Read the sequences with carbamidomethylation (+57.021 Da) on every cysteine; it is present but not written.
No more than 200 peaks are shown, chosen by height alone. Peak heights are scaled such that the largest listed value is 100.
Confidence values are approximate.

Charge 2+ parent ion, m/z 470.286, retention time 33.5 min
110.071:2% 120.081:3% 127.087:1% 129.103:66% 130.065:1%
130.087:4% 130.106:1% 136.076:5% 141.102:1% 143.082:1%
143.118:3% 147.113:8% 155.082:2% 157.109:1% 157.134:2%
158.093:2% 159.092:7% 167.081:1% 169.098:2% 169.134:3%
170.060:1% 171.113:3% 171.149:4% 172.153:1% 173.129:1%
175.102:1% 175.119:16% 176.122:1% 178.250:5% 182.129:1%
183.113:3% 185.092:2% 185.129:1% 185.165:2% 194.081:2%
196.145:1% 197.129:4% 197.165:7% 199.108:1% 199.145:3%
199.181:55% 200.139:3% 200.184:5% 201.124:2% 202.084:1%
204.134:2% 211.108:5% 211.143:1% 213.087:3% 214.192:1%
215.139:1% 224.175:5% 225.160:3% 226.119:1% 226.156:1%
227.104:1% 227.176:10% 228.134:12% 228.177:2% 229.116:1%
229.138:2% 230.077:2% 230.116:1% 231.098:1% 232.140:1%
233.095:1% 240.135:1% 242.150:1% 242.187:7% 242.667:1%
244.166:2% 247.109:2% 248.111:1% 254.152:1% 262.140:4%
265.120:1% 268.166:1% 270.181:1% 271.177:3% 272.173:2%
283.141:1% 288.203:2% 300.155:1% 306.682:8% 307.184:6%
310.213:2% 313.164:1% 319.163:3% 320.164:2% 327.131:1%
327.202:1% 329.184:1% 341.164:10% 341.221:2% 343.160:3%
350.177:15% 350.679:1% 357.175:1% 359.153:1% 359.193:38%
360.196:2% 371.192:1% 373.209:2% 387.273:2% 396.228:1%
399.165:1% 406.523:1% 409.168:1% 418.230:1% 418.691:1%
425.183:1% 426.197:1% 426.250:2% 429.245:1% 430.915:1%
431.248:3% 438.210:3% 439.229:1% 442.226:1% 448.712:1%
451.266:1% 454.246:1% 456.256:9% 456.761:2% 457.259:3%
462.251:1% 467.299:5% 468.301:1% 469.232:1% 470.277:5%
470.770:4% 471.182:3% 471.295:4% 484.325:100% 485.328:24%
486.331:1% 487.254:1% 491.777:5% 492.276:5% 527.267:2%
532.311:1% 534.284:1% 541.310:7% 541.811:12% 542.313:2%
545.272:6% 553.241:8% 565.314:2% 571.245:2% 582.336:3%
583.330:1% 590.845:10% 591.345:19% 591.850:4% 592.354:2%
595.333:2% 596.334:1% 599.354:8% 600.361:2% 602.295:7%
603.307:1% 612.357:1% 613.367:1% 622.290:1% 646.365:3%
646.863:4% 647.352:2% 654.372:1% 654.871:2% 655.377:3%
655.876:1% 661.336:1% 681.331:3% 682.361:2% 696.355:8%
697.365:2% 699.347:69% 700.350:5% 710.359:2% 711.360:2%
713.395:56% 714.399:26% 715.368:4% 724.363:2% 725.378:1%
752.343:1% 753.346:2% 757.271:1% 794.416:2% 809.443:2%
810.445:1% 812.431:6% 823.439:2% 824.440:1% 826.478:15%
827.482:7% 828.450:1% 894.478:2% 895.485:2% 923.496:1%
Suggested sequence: IINDPVIR - 99%
Modifications: none
Elemental formula: C42H74N12O12
Monoisotopic mass: 938.5549 Da
Share of listed intensity explained: 36%
Cleavages seen: 7 of 7
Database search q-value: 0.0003
Fragment matches: 157.109 y(1)-H2O, 158.093 y(1)-NH3, 175.119 y(1), 176.122 y(1) M+1, 199.181 a(2), 200.184 a(2) M+1, 227.176 b(2), 228.177 b(2) M+1, 242.667 y(4)(2+), 271.177 y(2)-NH3, 288.203 y(2), 310.213 internal PVI, 327.131 internal NDP, 341.221 b(3), 343.160 internal IND, 387.273 y(3), 426.197 internal NDPV, 467.299 y(4)-NH3, 468.301 y(4)-NH3 M+1, 484.325 y(4), 485.328 y(4) M+1, 486.331 y(4) M+2, 599.354 y(5), 600.361 y(5) M+1, 713.395 y(6), 714.399 y(6) M+1, 826.478 y(7), 827.482 y(7) M+1
Probable second peptide in the scan: KLPGWPDK (2+), giving 147.113 y(1), 242.187 b(2), 262.140 y(2), 359.193 y(3), 545.272 y(4), 602.295 y(5), 699.347 y(6), 794.416 b(7), 812.431 y(7)

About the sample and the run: The sample is from Moorella thermoacetica ATCC 39073. Sample conditions: strain: ATCC 39073. The proteins underwent trypsin digestion. Spectra from Orbitrap Fusion Lumos, fragmentation method HCD.